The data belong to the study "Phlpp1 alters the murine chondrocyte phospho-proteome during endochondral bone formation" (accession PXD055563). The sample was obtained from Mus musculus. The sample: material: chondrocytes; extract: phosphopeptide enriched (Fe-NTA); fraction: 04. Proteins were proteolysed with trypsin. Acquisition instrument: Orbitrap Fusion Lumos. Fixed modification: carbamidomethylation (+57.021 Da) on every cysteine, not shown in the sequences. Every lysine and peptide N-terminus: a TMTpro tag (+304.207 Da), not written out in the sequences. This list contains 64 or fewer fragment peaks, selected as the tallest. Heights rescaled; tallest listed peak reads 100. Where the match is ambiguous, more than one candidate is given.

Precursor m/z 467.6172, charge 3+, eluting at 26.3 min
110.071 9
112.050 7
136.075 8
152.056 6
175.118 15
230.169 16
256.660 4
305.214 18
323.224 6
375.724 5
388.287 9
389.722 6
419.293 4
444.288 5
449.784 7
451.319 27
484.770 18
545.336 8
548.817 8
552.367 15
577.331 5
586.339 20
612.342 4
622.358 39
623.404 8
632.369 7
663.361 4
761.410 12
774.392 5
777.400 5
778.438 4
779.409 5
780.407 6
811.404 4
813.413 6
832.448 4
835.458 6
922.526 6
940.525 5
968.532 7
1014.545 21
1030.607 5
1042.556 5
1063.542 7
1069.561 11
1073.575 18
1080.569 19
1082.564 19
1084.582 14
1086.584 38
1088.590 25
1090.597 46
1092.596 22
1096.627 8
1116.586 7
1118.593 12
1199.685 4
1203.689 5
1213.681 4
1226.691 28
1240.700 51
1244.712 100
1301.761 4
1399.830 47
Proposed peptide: RTSEATK
Confidence: probable
Alternatives: none
PTMs: only the fixed ones
Protein's organism: Mus musculus
Measured neutral mass: 1399.830 Da
Residues whose order the peaks leave open: T2-E4
Assignments: tag ion = 305.214, b(4)++ = 389.722, y(1) = 451.319, b(2)-NH3 = 545.336, y(2) = 552.367, y(3) = 623.404, b(3)-NH3 = 632.369, b(4)-NH3 = 761.410, b(4) = 778.438, b(5)-NH3 = 832.448, y(6) = 940.525